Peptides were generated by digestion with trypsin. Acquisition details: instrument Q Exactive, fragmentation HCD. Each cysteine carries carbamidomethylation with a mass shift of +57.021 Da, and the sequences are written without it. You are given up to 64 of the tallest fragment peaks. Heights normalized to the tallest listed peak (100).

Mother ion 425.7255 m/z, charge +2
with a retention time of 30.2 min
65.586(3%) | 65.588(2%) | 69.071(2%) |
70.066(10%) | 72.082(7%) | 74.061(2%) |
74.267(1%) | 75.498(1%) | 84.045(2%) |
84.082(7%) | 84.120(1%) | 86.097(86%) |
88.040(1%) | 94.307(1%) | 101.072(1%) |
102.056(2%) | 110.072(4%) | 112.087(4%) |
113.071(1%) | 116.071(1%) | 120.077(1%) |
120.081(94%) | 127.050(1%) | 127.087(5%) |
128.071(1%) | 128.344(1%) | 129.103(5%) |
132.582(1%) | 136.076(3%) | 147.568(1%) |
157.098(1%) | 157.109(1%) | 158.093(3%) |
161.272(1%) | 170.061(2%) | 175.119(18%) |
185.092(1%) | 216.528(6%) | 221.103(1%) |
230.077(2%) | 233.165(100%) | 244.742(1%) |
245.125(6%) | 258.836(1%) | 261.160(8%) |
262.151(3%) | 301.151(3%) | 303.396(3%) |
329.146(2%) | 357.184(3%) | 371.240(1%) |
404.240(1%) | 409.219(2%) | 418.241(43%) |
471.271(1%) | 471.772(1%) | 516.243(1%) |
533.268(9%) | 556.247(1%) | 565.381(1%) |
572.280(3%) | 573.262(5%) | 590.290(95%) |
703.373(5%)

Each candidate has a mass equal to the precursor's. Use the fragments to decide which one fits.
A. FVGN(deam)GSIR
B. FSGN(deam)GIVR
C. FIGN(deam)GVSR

C: FIGN(deam)GVSR. Matches among the b and y ions: 2 for A, 2 for B and 7 for C.

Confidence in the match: 99%
Annotated peaks: 72.082: immonium V, 86.097: immonium L/I, 112.087: immonium R-NH3, 120.081: immonium F, 129.103: internal-GV-CO, 157.098: internal-GV, 157.109: y1-H2O, 158.093: y1-NH3, 175.119: y1, 230.077: internal-GN(deam)G, 233.165: a2, 245.125: y2-NH3, 261.160: b2, 262.151: y2, 329.146: internal-GN(deam)GV, 418.241: y4, 516.243: y5-NH3, 533.268: y5, 573.262: y6-NH3, 590.290: y6, 703.373: y7